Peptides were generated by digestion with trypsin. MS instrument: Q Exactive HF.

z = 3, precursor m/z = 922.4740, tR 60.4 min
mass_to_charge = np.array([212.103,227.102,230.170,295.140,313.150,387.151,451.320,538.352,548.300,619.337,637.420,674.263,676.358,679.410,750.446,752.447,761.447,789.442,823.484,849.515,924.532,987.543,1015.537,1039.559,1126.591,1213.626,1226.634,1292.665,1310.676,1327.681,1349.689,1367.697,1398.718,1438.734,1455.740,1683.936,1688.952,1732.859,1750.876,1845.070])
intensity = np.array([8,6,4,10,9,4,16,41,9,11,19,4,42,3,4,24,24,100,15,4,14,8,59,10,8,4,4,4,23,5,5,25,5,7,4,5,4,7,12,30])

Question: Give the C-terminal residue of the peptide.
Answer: Lysine [K].

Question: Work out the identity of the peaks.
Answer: 451.32: y1 +K(+304.21), 538.35: y2 +S, 637.42: y3 +V, 752.45: y4 +D, 823.48: y5 +A, 924.53: y6 +T, 1039.56: y7 +D, 1126.59: y8 +S, 1213.63: y9 +S, 1310.68: y10 +P, 1367.70: y11 +G, 1438.73: y12 +A, 1750.88: y15 +PNT, 548.30: b3 +(+304.21)-GGE, 619.34: b4 +A, 676.36: b5 +G, 789.44: b6 +L, 1015.54: b8 +PE, 1226.63: b10 +PN, 1327.68: b11 +T, 1398.72: b12 +A, 1455.74: b13 +G, 1292.67: y10-H2O, 1349.69: y11-H2O, 1732.86: y15-H2O, 761.45: a6, 987.54: a8, 212.10: internal PN, 227.10: internal PE, 295.14: internal PNT-H2O, 313.15: internal PNT, 387.15: internal PSSD

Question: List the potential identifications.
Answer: {"(+304.21)-GGEAGLPEPNTAGPSSDTADVSK(+304.21)": "high, 99%"}

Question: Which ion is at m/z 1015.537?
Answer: The identity of the m/z 1015.537 peak is b8: the first 8 residues (GGEAGLPE), charge 1+.

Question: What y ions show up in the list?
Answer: y1, y2, y3, y4, y5, y6, y7, y8, y9, y10, y11, y12 and y15.

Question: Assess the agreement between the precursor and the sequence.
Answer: The computed m/z is 922.4744; the error is therefore -0.4 ppm.

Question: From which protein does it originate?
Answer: NHS-like 1 (Nhsl1, A0A8I6ASC1), residues 1386 to 1408.